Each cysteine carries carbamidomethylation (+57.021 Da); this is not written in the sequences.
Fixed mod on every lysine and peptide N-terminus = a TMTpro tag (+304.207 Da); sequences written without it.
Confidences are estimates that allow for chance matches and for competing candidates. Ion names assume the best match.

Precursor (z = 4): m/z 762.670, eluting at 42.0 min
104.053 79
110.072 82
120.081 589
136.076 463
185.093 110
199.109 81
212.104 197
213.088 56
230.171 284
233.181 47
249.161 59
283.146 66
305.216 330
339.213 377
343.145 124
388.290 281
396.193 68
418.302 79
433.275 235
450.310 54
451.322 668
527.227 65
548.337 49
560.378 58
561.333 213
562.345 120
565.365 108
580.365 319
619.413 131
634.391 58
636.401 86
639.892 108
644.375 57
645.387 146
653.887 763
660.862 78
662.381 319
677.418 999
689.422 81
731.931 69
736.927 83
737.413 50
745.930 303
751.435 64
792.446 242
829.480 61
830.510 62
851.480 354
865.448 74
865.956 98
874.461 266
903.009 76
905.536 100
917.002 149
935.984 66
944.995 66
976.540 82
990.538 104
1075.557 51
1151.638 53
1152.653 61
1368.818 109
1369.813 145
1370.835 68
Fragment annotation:
m/z 451.32: y1
m/z 580.37: y2
m/z 677.42: y3
m/z 339.21: y3++
m/z 792.45: y4
m/z 905.54: y5
m/z 433.28: b1
m/z 561.33: b2
m/z 662.38: b3
m/z 874.46: b5
m/z 653.89: b6++
m/z 745.93: b8++
m/z 851.48: b10++
m/z 917.00: b11++
m/z 990.54: b12++
m/z 644.38: b3-H2O
m/z 736.93: b8-H2O++
m/z 737.41: b8-NH3++
m/z 634.39: a3
m/z 185.09: internal PS
m/z 199.11: internal TP
m/z 212.10: internal PN
m/z 213.09: internal PD
m/z 343.15: internal PNM
m/z 396.19: internal PSPN
m/z 527.23: internal PSPNM
m/z 548.34: internal DK
m/z 829.48: internal PDKPS
m/z 104.05: immonium M
m/z 120.08: immonium F
m/z 136.08: immonium Y
m/z 305.22: intact tag
Best candidate: QQTPDKPSPNMFYIDPEK, 99%
Chemical formula: C119[13C]21H218N26[15N]6O40S
Calculated monoisotopic mass: 3046.6255 Da
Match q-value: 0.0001
Order not fixed by the main ion series: P4-D5, P7-S8, P9-N10

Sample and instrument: Organism: Mus musculus. Conditions of this sample: material: medial prefrontal cortex. Peptides were generated by digestion with trypsin. Data acquired on Orbitrap Fusion Lumos.